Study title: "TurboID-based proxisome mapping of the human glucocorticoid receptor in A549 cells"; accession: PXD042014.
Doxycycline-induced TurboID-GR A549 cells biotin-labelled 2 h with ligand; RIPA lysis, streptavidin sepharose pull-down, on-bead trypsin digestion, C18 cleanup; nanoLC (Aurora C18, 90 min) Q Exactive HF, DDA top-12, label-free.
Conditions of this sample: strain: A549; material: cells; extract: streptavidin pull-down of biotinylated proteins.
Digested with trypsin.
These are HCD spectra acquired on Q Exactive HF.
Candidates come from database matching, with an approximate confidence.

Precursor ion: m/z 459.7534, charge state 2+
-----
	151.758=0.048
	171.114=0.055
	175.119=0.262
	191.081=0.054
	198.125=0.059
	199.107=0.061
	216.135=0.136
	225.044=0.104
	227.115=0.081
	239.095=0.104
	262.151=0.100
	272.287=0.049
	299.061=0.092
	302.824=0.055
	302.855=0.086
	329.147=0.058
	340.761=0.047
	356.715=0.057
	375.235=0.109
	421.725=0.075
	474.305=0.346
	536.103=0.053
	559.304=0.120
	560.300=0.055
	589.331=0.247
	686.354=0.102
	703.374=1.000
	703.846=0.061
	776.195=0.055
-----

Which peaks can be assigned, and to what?
  175.119 y1
  198.125 b2-H2O
  199.107 b2-NH3
  216.135 b2
  262.151 y2
  329.147 NDV internal
  375.235 y3
  474.305 y4
  589.331 y5
  686.354 y6-NH3
  703.374 y6

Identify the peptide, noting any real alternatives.
#1 SKNDVLSR (99%)